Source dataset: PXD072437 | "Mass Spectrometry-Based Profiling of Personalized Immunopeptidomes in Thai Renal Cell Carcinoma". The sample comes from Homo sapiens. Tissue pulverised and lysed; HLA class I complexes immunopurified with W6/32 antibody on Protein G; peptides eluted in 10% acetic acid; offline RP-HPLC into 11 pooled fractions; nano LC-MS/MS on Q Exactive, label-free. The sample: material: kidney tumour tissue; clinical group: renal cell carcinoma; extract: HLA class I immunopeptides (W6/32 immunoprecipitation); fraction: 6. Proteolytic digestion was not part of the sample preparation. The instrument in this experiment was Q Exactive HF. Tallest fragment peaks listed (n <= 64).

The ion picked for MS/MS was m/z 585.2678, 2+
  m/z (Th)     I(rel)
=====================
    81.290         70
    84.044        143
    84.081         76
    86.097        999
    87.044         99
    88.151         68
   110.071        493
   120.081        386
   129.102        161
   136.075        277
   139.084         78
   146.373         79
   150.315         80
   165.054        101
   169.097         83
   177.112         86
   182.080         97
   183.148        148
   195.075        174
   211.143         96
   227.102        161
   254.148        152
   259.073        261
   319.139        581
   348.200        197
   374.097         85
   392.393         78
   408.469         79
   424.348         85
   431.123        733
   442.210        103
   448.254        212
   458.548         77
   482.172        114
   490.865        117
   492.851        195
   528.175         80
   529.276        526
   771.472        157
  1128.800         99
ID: (-17.03)-QM(+15.99)DGPLPLHY
Posterior probability: 0.99
Elemental formula: C53H76N12O16S
Explained intensity: 62%
Cleavages seen: 7 of 9
Protein: Sestrin-1 (SESN1, Q9Y6P5)
Protein positions: 107-116
Observed mass: 1168.521 Da
Residues the ladder does not order: Q1-M2, P7-L8
Assignments: 84.044 a1, 86.097 imm L/I, 110.071 imm H, 136.075 imm Y, 182.080 y1, 183.148 internal PL-CO, 195.075 b2-CH4SO, 211.143 internal PL, 259.073 b2, 319.139 y2, 348.200 internal PLH, 374.097 b3, 431.123 b4, 528.175 b5, 529.276 y4